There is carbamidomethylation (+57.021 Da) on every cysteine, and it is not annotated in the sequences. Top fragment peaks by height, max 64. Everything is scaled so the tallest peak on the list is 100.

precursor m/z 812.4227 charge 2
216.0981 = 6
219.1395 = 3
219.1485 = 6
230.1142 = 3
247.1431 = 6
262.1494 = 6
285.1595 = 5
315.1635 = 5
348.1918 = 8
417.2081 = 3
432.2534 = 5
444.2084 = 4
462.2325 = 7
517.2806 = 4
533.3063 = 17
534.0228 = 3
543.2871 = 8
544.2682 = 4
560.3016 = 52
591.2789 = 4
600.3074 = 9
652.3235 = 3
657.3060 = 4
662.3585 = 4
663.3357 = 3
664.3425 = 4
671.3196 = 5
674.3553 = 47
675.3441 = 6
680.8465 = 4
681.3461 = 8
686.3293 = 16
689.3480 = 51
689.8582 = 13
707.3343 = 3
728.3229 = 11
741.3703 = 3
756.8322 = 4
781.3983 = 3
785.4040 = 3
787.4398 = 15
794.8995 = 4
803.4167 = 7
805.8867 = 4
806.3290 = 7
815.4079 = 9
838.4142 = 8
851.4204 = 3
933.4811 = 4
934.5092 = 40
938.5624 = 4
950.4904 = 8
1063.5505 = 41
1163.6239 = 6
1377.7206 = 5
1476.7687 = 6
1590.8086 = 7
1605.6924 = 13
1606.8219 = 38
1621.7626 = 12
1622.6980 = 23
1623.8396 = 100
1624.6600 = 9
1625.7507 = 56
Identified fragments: y2 +SR (262.1494), y4 +GI (432.2534), y6 +NQ (674.3553), y7 +L (787.4398), y8 +F (934.5092), y9 +E (1063.5505), y12 +TNV (1377.7206), y12++ (689.3480), y13 +V (1476.7687), b2 +FV (247.1431), b3 +T (348.1918), b4 +N (462.2325), b8 (950.4904), y12-NH3++ (680.8465), b5-H2O (543.2871), b5-NH3 (544.2682), b8-NH3 (933.4811), a2 (219.1485), p-H2O++ (803.4167), p (1623.8396), int(VTN) (315.1635), int(TNVE) (444.2084)
Suggested sequence: FVTNVEFLNQGISR
Confidence in the match: 0.99
Cleavages seen: 10 of 13; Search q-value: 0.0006; Observed mass: 1622.831 Da; Residues whose order the peaks leave open: N9-Q10, G11-I12, S13-R14

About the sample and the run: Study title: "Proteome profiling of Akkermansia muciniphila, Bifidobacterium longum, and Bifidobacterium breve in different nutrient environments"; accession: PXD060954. In terms of species, the sample is from Akkermansia muciniphila ATCC BAA-835. Experimental condition: strain: ATCC BAA-835; treatment: monoculture; medium: BHI base medium; material: cell pellet; time: 24 h. Proteins were cut into peptides with trypsin. The measurements were made on timsTOF Pro.